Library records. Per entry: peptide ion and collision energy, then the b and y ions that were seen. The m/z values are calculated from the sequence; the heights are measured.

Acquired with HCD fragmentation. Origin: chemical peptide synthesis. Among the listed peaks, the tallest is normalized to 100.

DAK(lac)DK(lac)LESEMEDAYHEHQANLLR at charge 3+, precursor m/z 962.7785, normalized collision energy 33
* mz=851.485 int=100 [y7]
* mz=175.119 int=91 [y1]
* mz=387.187 int=85 [b3]
* mz=1093.003 int=78 [y18(2+)]
* mz=1036.461 int=75 [y17(2+)]
* mz=1117.586 int=72 [y9]
* mz=1250.574 int=58 [y20(2+)]
* mz=980.527 int=56 [y8]
* mz=714.426 int=56 [y6]
* mz=928.423 int=56 [y15(2+)]
* mz=798.382 int=48 [y13(2+)]
* mz=971.939 int=46 [y16(2+)]
* mz=502.214 int=45 [b4]
* mz=702.330 int=39 [b5]
* mz=863.902 int=36 [y14(2+)]
* mz=1351.687 int=35 [y11]
* mz=187.071 int=32 [b2]
* mz=586.367 int=27 [y5]
* mz=676.347 int=26 [y11(2+)]

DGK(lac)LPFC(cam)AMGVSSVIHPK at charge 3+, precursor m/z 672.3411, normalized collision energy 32
* mz=373.172 int=100 [b3]
* mz=767.441 int=27 [y7]
* mz=923.531 int=27 [y9]
* mz=244.166 int=23 [y2]
* mz=486.256 int=14 [b4]
* mz=381.224 int=12 [y3]
* mz=1054.571 int=10 [y10]
* mz=1125.609 int=10 [y11]
* mz=147.113 int=9 [y1]
* mz=817.899 int=6 [b15(2+)]
* mz=494.309 int=6 [y4]
* mz=365.692 int=3 [b6(2+)]
* mz=546.746 int=3 [b9(2+)]
* mz=173.056 int=3 [b2]
* mz=921.984 int=3 [y16(2+)]
* mz=730.377 int=2 [b6]
* mz=866.509 int=2 [y8]
* mz=583.309 int=1 [b5]
* mz=445.707 int=1 [b7(2+)]
* mz=563.308 int=1 [y11(2+)]
* mz=643.323 int=1 [y12(2+)]
* mz=821.926 int=1 [y15(2+)]
* mz=340.708 int=1 [y6(2+)]
* mz=384.224 int=1 [y7(2+)]
* mz=292.158 int=1 [b5(2+)]
* mz=1422.639 int=1 [b13]
* mz=624.791 int=1 [b11(2+)]
* mz=191.116 int=1 [y3(2+)]

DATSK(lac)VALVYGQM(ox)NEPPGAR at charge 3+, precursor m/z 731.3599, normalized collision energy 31
* mz=497.283 int=100 [y5]
* mz=1235.547 int=34 [y11]
* mz=887.404 int=26 [y8]
* mz=740.369 int=19 [y7]
* mz=187.071 int=18 [b2]
* mz=249.145 int=17 [y5(2+)]
* mz=400.230 int=16 [y4]
* mz=618.277 int=14 [y11(2+)]
* mz=1072.484 int=14 [y10]
* mz=626.326 int=13 [y6]
* mz=745.373 int=11 [b7]
* mz=288.119 int=11 [b3]
* mz=175.119 int=10 [y1]
* mz=858.457 int=10 [b8]
* mz=444.206 int=7 [y8(2+)]
* mz=536.746 int=7 [y10(2+)]
* mz=674.336 int=7 [b6]
* mz=303.178 int=5 [y3]
* mz=957.525 int=4 [b9]
* mz=246.156 int=4 [y2]
* mz=1015.463 int=4 [y9]
* mz=667.812 int=4 [y12(2+)]
* mz=479.266 int=3 [b9(2+)]
* mz=575.267 int=3 [b5]
* mz=508.235 int=3 [y9(2+)]
* mz=375.151 int=2 [b4]
* mz=1009.480 int=2 [b19(2+)]
* mz=1334.616 int=1 [y12]
* mz=1518.737 int=1 [y14]
* mz=759.872 int=1 [y14(2+)]
* mz=429.732 int=1 [b8(2+)]
* mz=726.856 int=1 [b13(2+)]
* mz=1003.504 int=1 [y18(2+)]
* mz=589.309 int=1 [b11(2+)]

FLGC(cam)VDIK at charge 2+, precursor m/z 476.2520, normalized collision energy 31
* mz=691.344 int=100 [y6]
* mz=260.197 int=36 [y2]
* mz=804.428 int=25 [y7]
* mz=261.160 int=18 [b2]
* mz=147.113 int=17 [y1]
* mz=375.224 int=14 [y3]
* mz=474.292 int=7 [y4]
* mz=634.323 int=6 [y5]
* mz=402.718 int=3 [y7(2+)]
* mz=318.181 int=2 [b3]
* mz=346.176 int=1 [y6(2+)]
* mz=478.212 int=1 [b4]
* mz=317.665 int=1 [y5(2+)]
* mz=577.280 int=1 [b5]

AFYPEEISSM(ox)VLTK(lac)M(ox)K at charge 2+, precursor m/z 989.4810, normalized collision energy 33
* mz=147.113 int=100 [y1]
* mz=595.312 int=98 [y4]
* mz=219.113 int=87 [b2]
* mz=1128.564 int=80 [y9]
* mz=294.148 int=62 [y2]
* mz=708.396 int=49 [y5]
* mz=1241.648 int=44 [y10]
* mz=798.897 int=40 [y13(2+)]
* mz=1041.532 int=33 [y8]
* mz=1370.691 int=30 [y11]
* mz=494.264 int=27 [y3]

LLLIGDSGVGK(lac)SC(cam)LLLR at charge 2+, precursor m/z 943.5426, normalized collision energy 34
* mz=227.175 int=100 [b2]
* mz=340.259 int=41 [b3]
* mz=175.119 int=20 [y1]
* mz=1433.742 int=15 [y13]
* mz=288.203 int=10 [y2]
* mz=1174.661 int=10 [y10]
* mz=1018.571 int=10 [y8]
* mz=401.287 int=5 [y3]
* mz=514.371 int=4 [y4]
* mz=453.344 int=1 [b4]

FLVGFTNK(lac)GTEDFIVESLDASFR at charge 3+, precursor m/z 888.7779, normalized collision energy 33
* mz=1023.511 int=100 [y9]
* mz=924.442 int=89 [y8]
* mz=795.400 int=77 [y7]
* mz=480.257 int=55 [y4]
* mz=595.283 int=53 [y5]
* mz=261.160 int=39 [b2]
* mz=1381.663 int=30 [b12]
* mz=708.367 int=27 [y6]
* mz=1136.595 int=26 [y10]
* mz=175.119 int=24 [y1]
* mz=409.219 int=16 [y3]
* mz=1137.594 int=16 [b10]
* mz=979.525 int=14 [b8]
* mz=564.318 int=10 [b5]
* mz=1528.732 int=9 [b13]
* mz=322.187 int=9 [y2]
* mz=298.145 int=9 [y5(2+)]
* mz=360.228 int=8 [b3]
* mz=417.250 int=7 [b4]
* mz=1283.663 int=7 [y11]
* mz=779.409 int=6 [b7]
* mz=1398.690 int=5 [y12]
* mz=691.335 int=5 [b12(2+)]
* mz=1266.636 int=4 [b11]
* mz=1036.546 int=4 [b9]
* mz=821.412 int=3 [b14(2+)]
* mz=665.366 int=3 [b6]
* mz=398.203 int=1 [y7(2+)]

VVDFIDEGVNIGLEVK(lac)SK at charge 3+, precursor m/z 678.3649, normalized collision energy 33
* mz=832.477 int=100 [y7]
* mz=434.261 int=34 [y3]
* mz=533.329 int=31 [y4]
* mz=662.372 int=26 [y5]
* mz=314.171 int=20 [b3]
* mz=199.144 int=19 [b2]
* mz=775.456 int=18 [y6]
* mz=1059.604 int=16 [y9]
* mz=234.145 int=14 [y2]
* mz=875.415 int=12 [b8]
* mz=461.239 int=10 [b4]
* mz=945.562 int=10 [y8]
* mz=574.324 int=9 [b5]
* mz=147.113 int=7 [y1]
* mz=974.483 int=7 [b9]
* mz=1088.526 int=5 [b10]
* mz=818.393 int=5 [b7]
* mz=689.350 int=5 [b6]

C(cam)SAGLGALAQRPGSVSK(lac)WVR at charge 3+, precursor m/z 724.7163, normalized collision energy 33
* mz=842.468 int=100 [y15(2+)]
* mz=927.521 int=58 [y17(2+)]
* mz=963.039 int=56 [y18(2+)]
* mz=899.010 int=21 [y16(2+)]
* mz=813.957 int=18 [y14(2+)]
* mz=778.439 int=18 [y13(2+)]
* mz=1087.589 int=15 [y9]
* mz=175.119 int=14 [y1]
* mz=721.897 int=14 [y12(2+)]
* mz=1006.555 int=13 [y19(2+)]
* mz=376.129 int=11 [b4]
* mz=686.378 int=5 [y11(2+)]
* mz=622.349 int=3 [y10(2+)]
* mz=747.415 int=3 [y5]
* mz=660.383 int=3 [y4]
* mz=544.298 int=1 [y9(2+)]
* mz=730.355 int=1 [b8]
* mz=546.234 int=1 [b6]

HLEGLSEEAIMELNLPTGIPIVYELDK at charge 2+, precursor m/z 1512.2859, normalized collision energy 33
* mz=976.535 int=100 [y8]
* mz=1079.537 int=38 [b10]
* mz=966.453 int=36 [b9]
* mz=1344.741 int=36 [y12]
* mz=667.330 int=30 [y5]
* mz=1679.831 int=24 [b15]
* mz=766.398 int=24 [y6]
* mz=251.150 int=23 [b2]
* mz=1339.620 int=22 [b12]
* mz=1210.577 int=19 [b11]
* mz=895.416 int=17 [b8]
* mz=550.298 int=16 [b5]
* mz=1566.747 int=15 [b14]
* mz=375.224 int=13 [y3]
* mz=1452.704 int=13 [b13]
* mz=504.266 int=13 [y4]
* mz=262.140 int=9 [y2]
* mz=1146.641 int=8 [y10]
* mz=437.214 int=8 [b4]
* mz=380.193 int=7 [b3]
* mz=637.330 int=7 [b6]
* mz=1457.825 int=5 [y13]
* mz=147.113 int=5 [y1]
* mz=1089.619 int=5 [y9]
* mz=1571.868 int=4 [y14]
* mz=840.419 int=4 [b15(2+)]
* mz=1684.952 int=3 [y15]
* mz=1247.688 int=3 [y11]
* mz=939.469 int=3 [b17(2+)]

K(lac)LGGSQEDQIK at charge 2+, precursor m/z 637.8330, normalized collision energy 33
* mz=961.458 int=100 [y9]
* mz=1074.543 int=25 [y10]
* mz=147.113 int=13 [y1]
* mz=371.229 int=10 [b3]
* mz=314.207 int=10 [b2]
* mz=508.238 int=10 [b9(2+)]
* mz=904.437 int=9 [y8]
* mz=1015.469 int=8 [b9]
* mz=503.282 int=7 [y4]
* mz=258.145 int=7 [b5(2+)]
* mz=388.255 int=5 [y3]
* mz=847.416 int=5 [y7]
* mz=632.325 int=4 [y5]
* mz=760.384 int=3 [y6]
* mz=260.197 int=3 [y2]
* mz=887.411 int=1 [b8]
* mz=428.250 int=1 [b4]
* mz=772.384 int=1 [b7]